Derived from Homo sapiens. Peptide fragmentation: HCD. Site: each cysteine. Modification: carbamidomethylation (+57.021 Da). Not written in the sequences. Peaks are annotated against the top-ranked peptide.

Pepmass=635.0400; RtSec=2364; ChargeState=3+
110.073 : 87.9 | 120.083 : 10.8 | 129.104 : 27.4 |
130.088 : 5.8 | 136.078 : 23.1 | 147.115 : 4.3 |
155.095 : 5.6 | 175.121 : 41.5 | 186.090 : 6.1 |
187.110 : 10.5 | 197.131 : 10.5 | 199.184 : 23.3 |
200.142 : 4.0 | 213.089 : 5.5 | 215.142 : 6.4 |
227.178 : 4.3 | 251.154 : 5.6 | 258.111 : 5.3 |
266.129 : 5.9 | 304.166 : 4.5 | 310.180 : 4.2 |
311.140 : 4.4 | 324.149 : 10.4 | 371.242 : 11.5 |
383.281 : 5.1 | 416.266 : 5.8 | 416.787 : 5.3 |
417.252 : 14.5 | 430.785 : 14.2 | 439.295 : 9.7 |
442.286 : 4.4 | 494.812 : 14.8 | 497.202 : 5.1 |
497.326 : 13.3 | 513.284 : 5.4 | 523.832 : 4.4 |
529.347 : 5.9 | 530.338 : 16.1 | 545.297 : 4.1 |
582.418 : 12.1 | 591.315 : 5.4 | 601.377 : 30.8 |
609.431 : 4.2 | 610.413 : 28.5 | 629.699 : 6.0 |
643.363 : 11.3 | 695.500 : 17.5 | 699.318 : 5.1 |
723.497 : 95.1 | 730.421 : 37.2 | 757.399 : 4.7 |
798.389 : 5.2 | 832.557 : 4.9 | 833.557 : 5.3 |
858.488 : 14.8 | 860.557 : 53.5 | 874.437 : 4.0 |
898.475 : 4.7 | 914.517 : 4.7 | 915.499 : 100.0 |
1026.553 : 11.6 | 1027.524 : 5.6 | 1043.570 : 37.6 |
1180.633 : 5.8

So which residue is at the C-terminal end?
R = arginine.

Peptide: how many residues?
16 amino acid residues.

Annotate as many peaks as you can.
y1 = 175.12, y2 = 304.17, y3 = 417.25, y4 = 530.34, y5 = 601.38, y6 = 730.42, y7 = 858.49, y8 = 915.50, y9 = 1043.57, y10 = 1180.63, b2 = 227.18, b3 = 383.28, b4 = 497.33, b5 = 610.41, b6 = 723.50, b7 = 860.56, b7(2+) = 430.79, b8(2+) = 494.81, y8-17 = 898.48, y9-18(2+) = 513.28, b11-17(2+) = 643.36, a2 = 199.18, a5 = 582.42, a6 = 695.50, QG internal = 186.09, LH internal = 251.15, QE internal = 258.11, HQ internal = 266.13, immonium H = 110.07

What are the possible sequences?
LLRNILHQGQEAILQ[Deamidated]R
Confidence: very high

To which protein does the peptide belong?
m7GpppX diphosphatase (DCPS, Q96C86), residues 240 to 255.

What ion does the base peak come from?
m/z 915.499: y8, the last 8 residues (GQEAILQR), charge 1+.

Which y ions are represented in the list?
y1, y2, y3, y4, y5, y6, y7, y8, y9 and y10.

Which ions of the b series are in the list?
b2, b3, b4, b5, b6, b7 and b8.